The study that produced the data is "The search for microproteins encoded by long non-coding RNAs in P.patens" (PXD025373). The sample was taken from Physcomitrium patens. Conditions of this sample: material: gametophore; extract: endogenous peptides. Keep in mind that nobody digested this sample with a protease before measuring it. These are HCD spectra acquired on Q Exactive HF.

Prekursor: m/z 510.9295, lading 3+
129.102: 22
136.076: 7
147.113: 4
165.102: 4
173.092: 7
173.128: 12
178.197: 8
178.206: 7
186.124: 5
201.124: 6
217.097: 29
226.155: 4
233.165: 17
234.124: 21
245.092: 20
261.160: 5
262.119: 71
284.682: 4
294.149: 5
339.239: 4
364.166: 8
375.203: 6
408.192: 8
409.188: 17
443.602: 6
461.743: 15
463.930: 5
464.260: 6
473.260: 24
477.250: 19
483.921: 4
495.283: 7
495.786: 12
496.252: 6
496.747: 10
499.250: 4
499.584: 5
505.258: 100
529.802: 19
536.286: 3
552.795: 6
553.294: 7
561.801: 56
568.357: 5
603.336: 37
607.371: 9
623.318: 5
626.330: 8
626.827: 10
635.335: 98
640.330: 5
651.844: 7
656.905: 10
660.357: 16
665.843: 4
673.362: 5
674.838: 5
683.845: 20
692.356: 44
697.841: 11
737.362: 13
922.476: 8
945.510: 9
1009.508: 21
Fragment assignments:
m/z 147.113: y1+ +K
m/z 294.149: y2+ +M(+15.99)
m/z 408.192: y3+ +N
m/z 536.286: y4+ +K
m/z 623.318: y5+ +S
m/z 737.362: y6+ +N
m/z 922.476: y8+ +GK
m/z 461.743: y8++
m/z 1009.508: y9+ +S
m/z 505.258: y9++
m/z 561.801: y10++ +I
m/z 635.335: y11++ +F
m/z 692.356: y12++ +N
m/z 262.119: b2+ +FN
m/z 409.188: b3+ +F
m/z 129.102: y1-H2O+
m/z 673.362: y6-CH4SO+
m/z 945.510: y9-CH4SO+
m/z 473.260: y9-CH4SO++
m/z 496.252: y9-H2O++
m/z 496.747: y9-NH3++
m/z 529.802: y10-CH4SO++
m/z 552.795: y10-H2O++
m/z 603.336: y11-CH4SO++
m/z 626.330: y11-H2O++
m/z 626.827: y11-NH3++
m/z 660.357: y12-CH4SO++
m/z 245.092: b2-NH3+
m/z 553.294: b10-H2O++
m/z 234.124: a2+
m/z 173.128: internal IS-CO
m/z 186.124: internal GK
m/z 201.124: internal IS
m/z 233.165: internal FI-CO
m/z 261.160: internal FI
m/z 375.203: internal NFI
Putative peptide: FNFISGKNSKNM(+15.99)K - secure, 99%
Modifications: oxidation on M12; Formula: C67H107N19O20S; Bond coverage: 11 of 12; Source protein: Predicted protein (LOC112282672, A9U4V5); Residues: 97-109; Taxon: Physcomitrium patens; Order not fixed by the main ion series: G6-K7